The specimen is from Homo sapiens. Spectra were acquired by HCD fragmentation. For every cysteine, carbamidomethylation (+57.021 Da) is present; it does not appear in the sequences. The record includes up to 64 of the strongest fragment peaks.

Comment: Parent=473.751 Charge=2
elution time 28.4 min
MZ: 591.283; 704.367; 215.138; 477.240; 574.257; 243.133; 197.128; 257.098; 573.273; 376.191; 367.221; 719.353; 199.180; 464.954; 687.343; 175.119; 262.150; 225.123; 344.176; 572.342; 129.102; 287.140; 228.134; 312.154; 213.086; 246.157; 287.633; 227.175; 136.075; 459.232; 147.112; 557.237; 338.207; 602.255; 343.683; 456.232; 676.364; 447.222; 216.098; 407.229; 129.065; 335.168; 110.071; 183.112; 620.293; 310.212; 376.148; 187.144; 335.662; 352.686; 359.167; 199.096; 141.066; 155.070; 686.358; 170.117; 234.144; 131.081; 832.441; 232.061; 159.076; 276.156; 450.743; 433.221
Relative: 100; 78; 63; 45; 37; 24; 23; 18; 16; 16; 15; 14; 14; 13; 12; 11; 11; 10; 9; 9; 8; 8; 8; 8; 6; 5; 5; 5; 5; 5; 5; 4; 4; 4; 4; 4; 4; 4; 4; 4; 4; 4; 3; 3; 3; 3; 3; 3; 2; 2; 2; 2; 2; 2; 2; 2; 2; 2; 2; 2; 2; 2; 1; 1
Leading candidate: ELLNTNSR
Assignment confidence: 99%
Matched intensity: 71% | Cleavages seen: 6 of 7 | Protein: Ethanolamine-phosphate phospho-lyase (ETNPPL, Q8TBG4)
Peaks accounted for:
y5: 591.283
y6: 704.367
a2: 215.138
y4: 477.240
y5-NH3: 574.257
b2: 243.133
y5-H2O: 573.273
y3: 376.191
internal LL-CO: 199.180
y6-NH3: 687.343
y1: 175.119
y2: 262.150
b2-H2O: 225.123
y6-NH3++: 344.176
y5-H2O++: 287.140
internal LN: 228.134
y5-NH3++: 287.633
internal LL: 227.175
y4-H2O: 459.232
b3-H2O: 338.207
y6-H2O++: 343.683
internal NT: 216.098
y6++: 352.686
y3-NH3: 359.167
y6-H2O: 686.358